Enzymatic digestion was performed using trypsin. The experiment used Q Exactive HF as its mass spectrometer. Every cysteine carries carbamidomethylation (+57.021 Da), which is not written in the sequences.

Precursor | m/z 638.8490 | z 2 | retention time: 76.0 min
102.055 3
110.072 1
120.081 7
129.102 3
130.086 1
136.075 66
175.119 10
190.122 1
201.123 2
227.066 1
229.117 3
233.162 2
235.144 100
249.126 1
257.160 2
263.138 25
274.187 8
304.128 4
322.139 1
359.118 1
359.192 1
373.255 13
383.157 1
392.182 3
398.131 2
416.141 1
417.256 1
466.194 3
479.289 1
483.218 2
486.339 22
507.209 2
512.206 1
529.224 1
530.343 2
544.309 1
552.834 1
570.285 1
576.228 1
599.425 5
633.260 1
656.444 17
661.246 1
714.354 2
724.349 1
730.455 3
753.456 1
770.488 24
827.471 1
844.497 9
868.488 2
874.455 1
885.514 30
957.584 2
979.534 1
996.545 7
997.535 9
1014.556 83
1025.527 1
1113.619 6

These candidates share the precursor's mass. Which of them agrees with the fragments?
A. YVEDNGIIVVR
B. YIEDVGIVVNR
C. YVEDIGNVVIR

A, that is, YVEDNGIIVVR. The matched b and y ions number 13 for A, 2 for B and 9 for C.

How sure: 0.99
Identified fragments: Imm-E at 102.055, Imm-Y at 136.075, y1 at 175.119, VE-CO internal at 201.123, VE internal at 229.117, a2 at 235.144, y2-NH3 at 257.160, b2 at 263.138, y2 at 274.187, EDN internal at 359.118, y3 at 373.255, b3 at 392.182, EDNG internal at 416.141, y4 at 486.339, b4 at 507.209, y5 at 599.425, y6 at 656.444, b6-NH3 at 661.246, y7-NH3 at 753.456, y7 at 770.488, y8-NH3 at 868.488, y8 at 885.514, y9-H2O at 996.545, y9-NH3 at 997.535, y9 at 1014.556, y10 at 1113.619